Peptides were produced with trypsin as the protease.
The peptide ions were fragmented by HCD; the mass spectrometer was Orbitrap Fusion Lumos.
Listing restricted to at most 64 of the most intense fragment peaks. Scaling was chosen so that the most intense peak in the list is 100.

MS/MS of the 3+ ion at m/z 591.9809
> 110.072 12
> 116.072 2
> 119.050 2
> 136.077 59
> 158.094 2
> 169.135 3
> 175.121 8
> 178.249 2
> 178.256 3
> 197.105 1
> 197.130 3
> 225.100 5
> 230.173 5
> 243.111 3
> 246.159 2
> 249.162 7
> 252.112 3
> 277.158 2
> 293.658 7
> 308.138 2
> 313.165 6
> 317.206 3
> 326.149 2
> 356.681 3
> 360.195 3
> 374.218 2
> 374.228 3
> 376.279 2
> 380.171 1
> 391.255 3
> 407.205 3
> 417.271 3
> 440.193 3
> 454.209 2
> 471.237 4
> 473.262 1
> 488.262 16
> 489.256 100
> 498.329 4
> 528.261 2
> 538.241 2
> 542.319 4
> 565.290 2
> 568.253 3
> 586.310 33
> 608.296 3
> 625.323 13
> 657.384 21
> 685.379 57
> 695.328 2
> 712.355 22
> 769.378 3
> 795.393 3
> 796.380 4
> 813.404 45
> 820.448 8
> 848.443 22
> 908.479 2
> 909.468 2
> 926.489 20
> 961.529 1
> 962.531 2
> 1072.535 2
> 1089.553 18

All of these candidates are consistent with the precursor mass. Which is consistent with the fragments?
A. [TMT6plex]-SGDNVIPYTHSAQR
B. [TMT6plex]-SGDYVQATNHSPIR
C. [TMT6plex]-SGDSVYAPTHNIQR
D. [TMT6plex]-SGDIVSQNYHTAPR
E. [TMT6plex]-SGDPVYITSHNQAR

[TMT6plex]-SGDPVYITSHNQAR, choice E. Compare the matched b and y ions: 7 for A, 5 for B, 5 for C, 4 for D and 19 for E.

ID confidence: secure
Marked peaks: 110.07 Imm-H, 136.08 Imm-Y, 158.09 y1-NH3+, 169.14 int. PV-CO, 175.12 y1+, 197.11 int. SH-CO, 197.13 int. PV, 225.10 int. SH, 230.17 cleaved tag, 243.11 int. NQ, 246.16 y2+, 249.16 int. YI-CO, 252.11 int. HN, 277.16 int. YI, 308.14 int. TSH-H2O, 313.17 y5++, 317.21 b1+, 326.15 int. TSH, 356.68 y6++, 360.20 int. PVY, 374.22 y3+, 374.23 b2+, 380.17 int. HNQ, 407.21 y7++, 440.19 int. TSHN, 488.26 y4+, 489.26 b3+, 586.31 b4+, 608.30 y5-NH3+, 625.32 y5+, 657.38 a5+, 685.38 b5+, 695.33 y6-NH3+, 712.36 y6+, 795.39 y7-H2O+, 796.38 y7-NH3+, 813.40 y7+, 820.45 a6+, 848.44 b6+, 908.48 y8-H2O+, 909.47 y8-NH3+, 926.49 y8+, 961.53 b7+, 962.53 b7+ isotope, 1072.54 y9-NH3+, 1089.55 y9+